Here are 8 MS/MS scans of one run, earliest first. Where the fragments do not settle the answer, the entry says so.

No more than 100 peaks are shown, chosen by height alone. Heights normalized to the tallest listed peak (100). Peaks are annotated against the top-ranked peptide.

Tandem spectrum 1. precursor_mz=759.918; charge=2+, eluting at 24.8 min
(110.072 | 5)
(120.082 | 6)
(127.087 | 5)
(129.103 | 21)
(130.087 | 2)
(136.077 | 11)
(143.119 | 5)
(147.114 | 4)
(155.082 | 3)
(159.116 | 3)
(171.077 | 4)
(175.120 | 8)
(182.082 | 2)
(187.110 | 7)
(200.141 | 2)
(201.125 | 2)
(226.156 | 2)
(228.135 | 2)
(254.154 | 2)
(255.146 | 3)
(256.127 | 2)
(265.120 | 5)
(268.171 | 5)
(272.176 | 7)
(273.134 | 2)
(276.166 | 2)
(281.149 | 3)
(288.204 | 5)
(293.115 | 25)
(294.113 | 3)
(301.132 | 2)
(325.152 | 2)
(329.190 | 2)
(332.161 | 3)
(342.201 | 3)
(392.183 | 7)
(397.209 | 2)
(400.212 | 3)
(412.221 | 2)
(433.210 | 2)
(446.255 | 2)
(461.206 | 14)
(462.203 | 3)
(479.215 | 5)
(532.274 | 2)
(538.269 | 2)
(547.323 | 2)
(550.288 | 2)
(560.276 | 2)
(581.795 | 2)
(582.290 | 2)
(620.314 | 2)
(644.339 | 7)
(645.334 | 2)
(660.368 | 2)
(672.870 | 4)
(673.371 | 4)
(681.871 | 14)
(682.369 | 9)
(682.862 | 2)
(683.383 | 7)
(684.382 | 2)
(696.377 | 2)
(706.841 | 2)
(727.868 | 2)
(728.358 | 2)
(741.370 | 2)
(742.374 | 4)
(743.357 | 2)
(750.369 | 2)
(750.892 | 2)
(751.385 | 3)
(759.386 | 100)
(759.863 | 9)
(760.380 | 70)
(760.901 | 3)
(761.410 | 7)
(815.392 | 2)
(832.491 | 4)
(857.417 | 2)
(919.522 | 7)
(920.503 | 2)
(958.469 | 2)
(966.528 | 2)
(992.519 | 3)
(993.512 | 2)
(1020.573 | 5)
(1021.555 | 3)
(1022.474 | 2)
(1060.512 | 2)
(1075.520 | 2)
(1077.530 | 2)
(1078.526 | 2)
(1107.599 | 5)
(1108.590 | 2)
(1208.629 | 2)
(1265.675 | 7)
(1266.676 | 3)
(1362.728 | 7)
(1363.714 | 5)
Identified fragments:
175.120	y1
276.166	y2
547.323	y5
832.491	y8
919.522	y9
1020.573	y10
1107.599	y11
1265.675	y13
1362.728	y14
681.871	y14++
254.154	b2
412.221	b4
672.870	y14-H2O++
582.290	b6-H2O
129.103	a1
226.156	a2
673.371	y14-H2O++ 13C
682.369	y14++ 13C
1266.676	y13 13C
Putative IDs:
1. [+57.0215]-VPGTSTSATLTGLTR (85%)
2. none of these (15%)

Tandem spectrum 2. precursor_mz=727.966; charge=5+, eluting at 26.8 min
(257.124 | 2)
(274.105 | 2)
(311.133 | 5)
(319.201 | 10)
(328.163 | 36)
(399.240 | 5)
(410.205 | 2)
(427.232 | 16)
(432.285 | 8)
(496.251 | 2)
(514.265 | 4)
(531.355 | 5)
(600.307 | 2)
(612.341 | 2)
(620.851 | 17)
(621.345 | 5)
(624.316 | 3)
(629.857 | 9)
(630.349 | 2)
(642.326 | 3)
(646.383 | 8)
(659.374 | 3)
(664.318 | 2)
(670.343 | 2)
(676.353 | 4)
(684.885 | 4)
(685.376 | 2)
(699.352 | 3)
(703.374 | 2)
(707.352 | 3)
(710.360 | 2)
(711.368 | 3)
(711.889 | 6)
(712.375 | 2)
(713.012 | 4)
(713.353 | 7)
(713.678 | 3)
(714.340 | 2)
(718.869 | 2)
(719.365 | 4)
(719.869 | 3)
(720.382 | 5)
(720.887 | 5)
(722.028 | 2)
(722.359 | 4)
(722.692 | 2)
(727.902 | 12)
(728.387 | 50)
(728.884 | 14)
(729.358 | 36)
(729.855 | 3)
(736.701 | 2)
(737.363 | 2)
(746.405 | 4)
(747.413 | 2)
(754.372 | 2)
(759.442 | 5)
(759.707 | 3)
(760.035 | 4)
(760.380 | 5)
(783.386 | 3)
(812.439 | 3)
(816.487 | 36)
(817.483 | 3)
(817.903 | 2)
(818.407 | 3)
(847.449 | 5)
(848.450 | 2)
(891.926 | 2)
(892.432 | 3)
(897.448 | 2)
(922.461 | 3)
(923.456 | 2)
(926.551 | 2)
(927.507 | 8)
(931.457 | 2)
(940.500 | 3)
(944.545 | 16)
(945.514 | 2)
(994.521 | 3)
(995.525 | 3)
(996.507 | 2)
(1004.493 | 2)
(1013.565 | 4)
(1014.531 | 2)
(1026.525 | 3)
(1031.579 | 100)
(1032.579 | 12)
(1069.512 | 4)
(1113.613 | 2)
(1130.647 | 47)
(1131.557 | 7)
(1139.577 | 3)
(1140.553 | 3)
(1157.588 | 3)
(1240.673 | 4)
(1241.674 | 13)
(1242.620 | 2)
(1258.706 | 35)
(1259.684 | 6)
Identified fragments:
659.374	y7
746.405	y8
847.449	y9
994.521	y10
1157.588	y11
922.461	y18++
817.903	b14++
1004.493	b18++
713.012	b19+++
736.701	b20+++
1131.557	b32+++
1139.577	y11-H2O
1140.553	y11-NH3
931.457	b17-H2O++
713.353	b19+++ 13C
747.413	y8 13C
818.407	b14++ 13C
848.450	y9 13C
995.525	y10 13C
Putative IDs:
1. K[+14.0157]LLNEASTTHHC[+57.0215]VETGSQEASAIYFTSGTSGLPK (20%)
2. KLLNEASTTHHC[+57.0215]VE[+14.0157]TGSQEASAIYFTSGTSGLPK (10%)
3. KLLNE[+14.0157]ASTTHHC[+57.0215]VETGSQEASAIYFTSGTSGLPK (5%)
4. none of these (65%)
Positional isomers that this scan does not fully resolve.

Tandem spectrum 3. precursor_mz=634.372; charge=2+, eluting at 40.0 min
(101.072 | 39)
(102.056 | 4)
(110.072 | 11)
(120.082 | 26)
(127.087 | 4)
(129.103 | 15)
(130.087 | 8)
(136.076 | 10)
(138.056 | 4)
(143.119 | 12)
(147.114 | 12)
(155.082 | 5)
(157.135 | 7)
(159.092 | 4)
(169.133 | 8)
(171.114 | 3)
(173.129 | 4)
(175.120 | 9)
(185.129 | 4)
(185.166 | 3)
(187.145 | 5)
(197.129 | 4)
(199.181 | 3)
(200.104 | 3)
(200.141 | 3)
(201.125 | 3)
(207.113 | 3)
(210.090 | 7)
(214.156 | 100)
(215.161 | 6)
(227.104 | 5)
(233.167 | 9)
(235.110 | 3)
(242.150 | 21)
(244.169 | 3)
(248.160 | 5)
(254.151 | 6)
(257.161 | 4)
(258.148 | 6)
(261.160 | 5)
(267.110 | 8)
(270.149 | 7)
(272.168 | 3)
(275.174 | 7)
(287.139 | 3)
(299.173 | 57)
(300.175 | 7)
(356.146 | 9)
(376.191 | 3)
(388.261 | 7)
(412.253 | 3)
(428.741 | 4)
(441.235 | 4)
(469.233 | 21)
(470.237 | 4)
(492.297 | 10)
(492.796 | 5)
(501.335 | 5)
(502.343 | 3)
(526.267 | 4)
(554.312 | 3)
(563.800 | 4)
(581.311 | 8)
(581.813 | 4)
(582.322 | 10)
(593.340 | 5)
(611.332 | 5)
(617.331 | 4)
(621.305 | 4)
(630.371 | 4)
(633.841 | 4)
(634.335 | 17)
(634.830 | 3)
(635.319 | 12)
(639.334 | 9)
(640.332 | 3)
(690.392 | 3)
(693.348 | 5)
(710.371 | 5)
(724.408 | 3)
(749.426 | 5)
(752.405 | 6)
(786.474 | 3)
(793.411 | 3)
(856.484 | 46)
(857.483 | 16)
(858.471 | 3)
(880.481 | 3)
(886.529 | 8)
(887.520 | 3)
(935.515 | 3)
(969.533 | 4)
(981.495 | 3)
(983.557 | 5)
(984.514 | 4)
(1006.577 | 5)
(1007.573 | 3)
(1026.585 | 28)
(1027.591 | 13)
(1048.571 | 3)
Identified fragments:
147.114	y1
275.174	y2
388.261	y3
501.335	y4
630.371	y5
856.484	y7
428.741	y7++
1026.585	y9
242.150	b2
299.173	b3
412.253	b4
880.481	b8
129.103	y1-H2O
130.087	y1-NH3
257.161	y2-H2O
258.148	y2-NH3
101.072	a1
214.156	a2
143.119	internal IG-CO
171.114	internal IG
227.104	internal PE
356.146	internal PEE
469.233	internal LPEE
710.371	internal PEELIQ
102.056	immonium E
215.161	a2 13C
300.175	b3 13C
470.237	internal LPEE 13C
502.343	y4 13C
857.483	y7 13C
1027.591	y9 13C
Putative IDs:
1. [+57.0215]-AIGLPEELIQK (70%)
2. none of these (30%)

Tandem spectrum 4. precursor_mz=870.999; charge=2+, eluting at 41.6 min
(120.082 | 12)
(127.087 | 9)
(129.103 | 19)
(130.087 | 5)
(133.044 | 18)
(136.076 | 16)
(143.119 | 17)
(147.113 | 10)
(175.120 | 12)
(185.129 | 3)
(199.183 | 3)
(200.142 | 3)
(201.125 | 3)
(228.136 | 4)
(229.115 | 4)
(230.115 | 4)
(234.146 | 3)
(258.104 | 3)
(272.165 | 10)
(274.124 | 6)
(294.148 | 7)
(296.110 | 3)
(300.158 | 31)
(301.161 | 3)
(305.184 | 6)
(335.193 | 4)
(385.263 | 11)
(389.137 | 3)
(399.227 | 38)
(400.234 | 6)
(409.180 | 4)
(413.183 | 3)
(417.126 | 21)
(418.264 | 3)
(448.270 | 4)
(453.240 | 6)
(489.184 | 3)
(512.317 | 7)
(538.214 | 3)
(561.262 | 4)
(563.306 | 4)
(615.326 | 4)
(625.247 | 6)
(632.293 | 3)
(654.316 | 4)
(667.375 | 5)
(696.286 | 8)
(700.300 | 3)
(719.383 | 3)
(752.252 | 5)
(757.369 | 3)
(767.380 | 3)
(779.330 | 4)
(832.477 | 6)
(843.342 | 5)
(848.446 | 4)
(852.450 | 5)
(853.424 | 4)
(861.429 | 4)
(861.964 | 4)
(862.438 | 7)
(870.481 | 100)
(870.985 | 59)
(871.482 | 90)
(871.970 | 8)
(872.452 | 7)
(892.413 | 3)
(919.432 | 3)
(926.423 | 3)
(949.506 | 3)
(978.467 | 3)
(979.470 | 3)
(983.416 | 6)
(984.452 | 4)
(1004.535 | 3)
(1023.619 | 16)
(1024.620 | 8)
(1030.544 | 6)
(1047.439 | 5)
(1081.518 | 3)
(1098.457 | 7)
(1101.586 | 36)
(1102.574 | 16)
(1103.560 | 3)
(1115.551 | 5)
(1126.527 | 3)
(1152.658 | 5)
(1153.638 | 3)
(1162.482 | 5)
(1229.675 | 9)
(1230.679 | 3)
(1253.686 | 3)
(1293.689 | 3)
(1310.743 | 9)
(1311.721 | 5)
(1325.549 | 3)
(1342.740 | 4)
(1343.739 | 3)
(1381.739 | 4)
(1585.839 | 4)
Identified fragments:
147.113	y1
234.146	y2
335.193	y3
448.270	y4
563.306	y5
719.383	y7
832.477	y8
1004.535	y10
1101.586	y11
1229.675	y12
1342.740	y13
300.158	b2
399.227	b3
512.317	b4
1293.689	b12
129.103	y1-H2O
130.087	y1-NH3
143.119	a1
272.165	a2
301.161	b2 13C
400.234	b3 13C
1230.679	y12 13C
1343.739	y13 13C
Putative IDs:
1. [+57.0215]-IEVIKPGDLGVDLTSK (90%)

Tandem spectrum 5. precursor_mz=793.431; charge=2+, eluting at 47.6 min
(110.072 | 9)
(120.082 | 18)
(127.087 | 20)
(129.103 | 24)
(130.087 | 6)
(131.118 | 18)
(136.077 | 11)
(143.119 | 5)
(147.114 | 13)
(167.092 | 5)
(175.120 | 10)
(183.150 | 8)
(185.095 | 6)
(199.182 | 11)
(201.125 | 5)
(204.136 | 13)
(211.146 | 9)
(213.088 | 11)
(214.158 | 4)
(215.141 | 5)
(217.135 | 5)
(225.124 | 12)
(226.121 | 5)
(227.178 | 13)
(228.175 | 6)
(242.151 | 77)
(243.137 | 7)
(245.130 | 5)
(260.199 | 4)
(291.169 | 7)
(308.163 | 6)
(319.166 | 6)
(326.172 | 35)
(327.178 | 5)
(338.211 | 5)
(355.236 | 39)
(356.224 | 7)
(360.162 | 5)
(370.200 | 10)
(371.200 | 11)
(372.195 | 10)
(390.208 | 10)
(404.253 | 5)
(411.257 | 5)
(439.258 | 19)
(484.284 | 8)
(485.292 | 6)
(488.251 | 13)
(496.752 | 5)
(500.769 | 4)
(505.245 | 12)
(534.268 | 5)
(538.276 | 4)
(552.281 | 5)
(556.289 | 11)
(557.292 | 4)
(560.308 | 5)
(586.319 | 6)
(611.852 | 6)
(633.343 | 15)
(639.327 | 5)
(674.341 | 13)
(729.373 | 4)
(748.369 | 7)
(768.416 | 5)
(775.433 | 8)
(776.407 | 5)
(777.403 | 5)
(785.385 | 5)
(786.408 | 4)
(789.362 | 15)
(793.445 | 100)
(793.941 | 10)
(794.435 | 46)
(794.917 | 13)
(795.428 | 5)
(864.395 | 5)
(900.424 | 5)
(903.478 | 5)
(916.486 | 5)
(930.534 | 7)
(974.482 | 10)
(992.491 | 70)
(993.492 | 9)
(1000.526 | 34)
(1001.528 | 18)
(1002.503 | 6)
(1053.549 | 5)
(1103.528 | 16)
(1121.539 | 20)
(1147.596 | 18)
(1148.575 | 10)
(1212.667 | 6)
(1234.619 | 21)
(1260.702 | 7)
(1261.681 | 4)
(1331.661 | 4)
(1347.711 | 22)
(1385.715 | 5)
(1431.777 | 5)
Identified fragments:
147.114	y1
556.289	y4
903.478	y7
1000.526	y8
500.769	y8++
1147.596	y9
213.088	b2
326.172	b3
439.258	b4
129.103	y1-H2O
130.087	y1-NH3
538.276	y4-H2O
308.163	b3-H2O
185.095	a2
639.327	internal PSFIH[+57.0215]
110.072	immonium H
120.082	immonium F
327.178	b3 13C
557.292	y4 13C
1001.528	y8 13C
Putative IDs:
1. DPILFPSFIH[+57.0215]SQK (70%)
2. none of these (30%)

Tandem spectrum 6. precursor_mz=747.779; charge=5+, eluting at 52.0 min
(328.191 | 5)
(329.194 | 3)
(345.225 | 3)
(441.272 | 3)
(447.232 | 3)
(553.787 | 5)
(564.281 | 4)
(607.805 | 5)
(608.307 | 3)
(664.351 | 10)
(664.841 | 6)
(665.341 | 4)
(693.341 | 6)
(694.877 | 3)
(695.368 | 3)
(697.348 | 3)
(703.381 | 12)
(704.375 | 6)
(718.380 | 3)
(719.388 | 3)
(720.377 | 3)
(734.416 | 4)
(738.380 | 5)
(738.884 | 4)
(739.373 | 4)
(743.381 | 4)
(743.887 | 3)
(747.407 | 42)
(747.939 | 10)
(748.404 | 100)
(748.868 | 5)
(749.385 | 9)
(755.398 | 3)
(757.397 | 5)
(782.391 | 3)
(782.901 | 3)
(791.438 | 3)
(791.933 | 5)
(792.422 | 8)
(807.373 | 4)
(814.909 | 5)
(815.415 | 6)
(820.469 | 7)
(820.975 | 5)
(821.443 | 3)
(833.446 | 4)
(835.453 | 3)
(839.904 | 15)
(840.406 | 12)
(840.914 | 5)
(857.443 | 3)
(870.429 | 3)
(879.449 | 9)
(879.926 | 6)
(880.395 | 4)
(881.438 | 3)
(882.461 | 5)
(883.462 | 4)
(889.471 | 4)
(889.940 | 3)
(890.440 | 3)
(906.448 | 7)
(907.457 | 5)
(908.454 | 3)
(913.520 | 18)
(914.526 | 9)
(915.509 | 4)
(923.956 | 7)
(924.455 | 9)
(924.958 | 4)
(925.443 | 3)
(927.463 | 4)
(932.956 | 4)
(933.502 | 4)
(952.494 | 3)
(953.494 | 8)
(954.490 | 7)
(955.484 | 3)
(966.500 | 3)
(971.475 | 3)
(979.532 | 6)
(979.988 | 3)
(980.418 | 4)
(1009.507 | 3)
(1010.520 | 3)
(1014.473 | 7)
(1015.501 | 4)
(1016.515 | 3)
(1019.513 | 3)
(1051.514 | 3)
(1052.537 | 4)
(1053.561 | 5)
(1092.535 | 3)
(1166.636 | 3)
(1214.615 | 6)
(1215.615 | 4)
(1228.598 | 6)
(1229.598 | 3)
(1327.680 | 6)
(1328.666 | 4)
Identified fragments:
345.225	y3
755.398	y6
870.429	y7
927.463	y8
1014.473	y9
564.281	y10++
1214.615	y11
607.805	y11++
1327.680	y12
664.351	y12++
757.397	y14++
814.909	y15++
1328.666	y25++
924.455	y26+++
693.341	b7
447.232	b9++
697.348	b14++
782.391	b16++
839.904	b17++
932.956	b19++
738.380	y6-NH3
923.956	b19-H2O++
665.341	a7
608.307	y11++ 13C
815.415	y15++ 13C
840.406	b17++ 13C
840.914	b17++ 13C2
1215.615	y11 13C
Putative IDs:
1. HVGDLGNVTADK[+14.0157]DGVADVSIEDSVISLSGDHC[+57.0215]IIGR (55%)
2. HVGDLGNVTADKD[+14.0157]GVADVSIEDSVISLSGDHC[+57.0215]IIGR (15%)
3. HVGDLGNVTAD[+14.0157]KDGVADVSIEDSVISLSGDHC[+57.0215]IIGR (10%)
4. none of these (20%)
Positional isomers that this scan does not fully resolve.

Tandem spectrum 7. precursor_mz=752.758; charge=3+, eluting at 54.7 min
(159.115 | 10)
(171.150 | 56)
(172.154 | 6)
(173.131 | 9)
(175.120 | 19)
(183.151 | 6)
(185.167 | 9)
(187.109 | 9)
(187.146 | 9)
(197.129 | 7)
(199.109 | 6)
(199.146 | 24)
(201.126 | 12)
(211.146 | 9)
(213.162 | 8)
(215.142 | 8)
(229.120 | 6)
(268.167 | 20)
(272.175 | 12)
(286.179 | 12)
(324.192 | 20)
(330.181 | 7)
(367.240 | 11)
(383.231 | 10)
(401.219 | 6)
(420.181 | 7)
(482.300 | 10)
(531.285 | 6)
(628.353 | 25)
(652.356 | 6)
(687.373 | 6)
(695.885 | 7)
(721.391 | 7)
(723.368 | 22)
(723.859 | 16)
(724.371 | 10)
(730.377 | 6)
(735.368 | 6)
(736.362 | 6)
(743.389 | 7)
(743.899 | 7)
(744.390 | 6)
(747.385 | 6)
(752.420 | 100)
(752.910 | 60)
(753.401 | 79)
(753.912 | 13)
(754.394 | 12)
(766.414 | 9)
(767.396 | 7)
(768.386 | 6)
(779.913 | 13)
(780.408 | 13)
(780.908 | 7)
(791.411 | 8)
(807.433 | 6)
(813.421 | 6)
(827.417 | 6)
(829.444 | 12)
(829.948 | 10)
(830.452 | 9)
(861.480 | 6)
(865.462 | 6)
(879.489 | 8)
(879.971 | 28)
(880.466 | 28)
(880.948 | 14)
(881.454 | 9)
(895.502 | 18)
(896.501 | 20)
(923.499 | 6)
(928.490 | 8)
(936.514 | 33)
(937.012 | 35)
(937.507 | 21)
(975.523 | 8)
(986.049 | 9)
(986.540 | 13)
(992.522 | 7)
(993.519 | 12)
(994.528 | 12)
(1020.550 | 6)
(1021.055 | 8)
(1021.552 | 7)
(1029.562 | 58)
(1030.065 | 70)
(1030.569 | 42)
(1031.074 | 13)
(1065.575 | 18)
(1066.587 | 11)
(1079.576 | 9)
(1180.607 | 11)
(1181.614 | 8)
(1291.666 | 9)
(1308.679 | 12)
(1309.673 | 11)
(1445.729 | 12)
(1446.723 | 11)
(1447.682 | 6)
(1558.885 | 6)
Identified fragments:
324.192	y2
766.414	y6
879.489	y7
1065.575	y8
1180.607	y9
1308.679	y10
1445.729	y11
723.368	y11++
779.913	y12++
829.444	y13++
879.971	y14++
936.514	y15++
986.049	y16++
1029.562	y17++
199.146	b2
286.179	b3
861.480	y7-H2O
1020.550	y17-H2O++
268.167	b3-H2O
367.240	b4-H2O
171.150	a2
159.115	internal VS-CO
173.131	internal TV-CO
185.167	internal VL-CO
187.109	internal VS
187.146	internal LT-CO
197.129	internal LT-H2O
201.126	internal TV
213.162	internal VL
215.142	internal LT
172.154	a2 13C
780.408	y12++ 13C
780.908	y12++ 13C2
829.948	y13++ 13C
830.452	y13++ 13C2
880.466	y14++ 13C
937.012	y15++ 13C
937.507	y15++ 13C2
1021.055	y17-H2O++ 13C
1021.552	y17-H2O++ 13C2
1030.065	y17++ 13C
1030.569	y17++ 13C2
1031.074	y17++ 13C3
1066.587	y8 13C
1181.614	y9 13C
1309.673	y10 13C
1446.723	y11 13C
Putative IDs:
1. VVSVLTVLHQDWLNGK[+14.0157]EYK[+14.0157] (50%)
2. VVSVLTVLHQDWLNGKE[+14.0157]YK[+14.0157] (25%)
3. VVSVLTVLHQDWLNGK[+14.0157]E[+14.0157]YK (10%)
4. none of these (15%)
Positional isomers that this scan does not fully resolve.

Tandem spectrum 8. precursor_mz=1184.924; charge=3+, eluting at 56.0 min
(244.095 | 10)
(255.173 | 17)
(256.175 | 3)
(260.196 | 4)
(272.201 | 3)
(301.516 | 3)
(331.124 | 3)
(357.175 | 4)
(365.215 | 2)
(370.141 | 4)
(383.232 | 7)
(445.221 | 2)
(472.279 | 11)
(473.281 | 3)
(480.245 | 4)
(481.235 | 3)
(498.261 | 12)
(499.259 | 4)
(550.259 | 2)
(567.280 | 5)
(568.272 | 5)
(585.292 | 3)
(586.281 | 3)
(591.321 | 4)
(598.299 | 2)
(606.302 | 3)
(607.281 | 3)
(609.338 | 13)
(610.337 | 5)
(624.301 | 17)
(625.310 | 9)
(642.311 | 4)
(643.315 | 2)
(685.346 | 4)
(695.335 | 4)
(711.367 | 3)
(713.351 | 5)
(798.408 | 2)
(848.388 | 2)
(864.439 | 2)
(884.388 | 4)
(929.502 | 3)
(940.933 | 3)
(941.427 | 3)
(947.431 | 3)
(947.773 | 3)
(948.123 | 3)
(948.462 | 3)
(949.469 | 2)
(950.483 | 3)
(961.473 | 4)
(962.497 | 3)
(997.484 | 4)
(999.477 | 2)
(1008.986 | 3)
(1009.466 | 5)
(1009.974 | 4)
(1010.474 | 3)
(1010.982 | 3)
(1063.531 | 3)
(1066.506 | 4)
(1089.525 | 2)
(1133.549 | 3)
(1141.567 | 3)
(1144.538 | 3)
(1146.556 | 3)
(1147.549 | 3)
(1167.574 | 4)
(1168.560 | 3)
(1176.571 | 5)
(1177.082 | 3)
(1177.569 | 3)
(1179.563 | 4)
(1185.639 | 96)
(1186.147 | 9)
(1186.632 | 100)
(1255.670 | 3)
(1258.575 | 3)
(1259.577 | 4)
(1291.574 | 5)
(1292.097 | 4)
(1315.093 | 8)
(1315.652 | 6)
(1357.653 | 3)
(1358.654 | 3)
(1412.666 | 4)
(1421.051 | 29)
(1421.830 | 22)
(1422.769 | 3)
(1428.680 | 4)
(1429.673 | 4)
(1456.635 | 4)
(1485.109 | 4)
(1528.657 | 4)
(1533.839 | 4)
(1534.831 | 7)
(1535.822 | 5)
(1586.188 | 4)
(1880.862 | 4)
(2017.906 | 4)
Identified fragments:
260.196	y2
472.279	y4
609.338	y5
884.388	y7
997.484	y8
1144.538	y9
1258.575	y10
1357.653	y11
1428.680	y12
1008.986	y17++
255.173	b2
383.232	b3
498.261	b4
585.292	b5
642.311	b6
713.351	b7
591.321	y5-H2O
365.215	b3-H2O
480.245	b4-H2O
481.235	b4-NH3
567.280	b5-H2O
568.272	b5-NH3
624.301	b6-H2O
695.335	b7-H2O
1179.563	b12-NH3
1089.525	b21-H2O++
331.124	internal QDS
256.175	b2 13C
473.281	y4 13C
610.337	y5 13C
625.310	b6-H2O 13C
643.315	b6 13C
1259.577	y10 13C
1358.654	y11 13C
1429.673	y12 13C
Putative IDs:
1. [+27.9949]-LLQDSGAPDGTLNIIHGQHEAVNFIC[+57.0215]DHPDIK (85%)
2. none of these (15%)

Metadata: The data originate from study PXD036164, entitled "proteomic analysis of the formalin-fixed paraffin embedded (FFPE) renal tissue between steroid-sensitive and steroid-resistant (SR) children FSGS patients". The biological source of the sample is Homo sapiens. Recorded for this sample: material: kidney biopsy, formalin-fixed paraffin-embedded; clinical group: focal segmental glomerulosclerosis (children). Protein cleavage by trypsin. The instrument was Q Exactive HF, and the fragmentation method was HCD.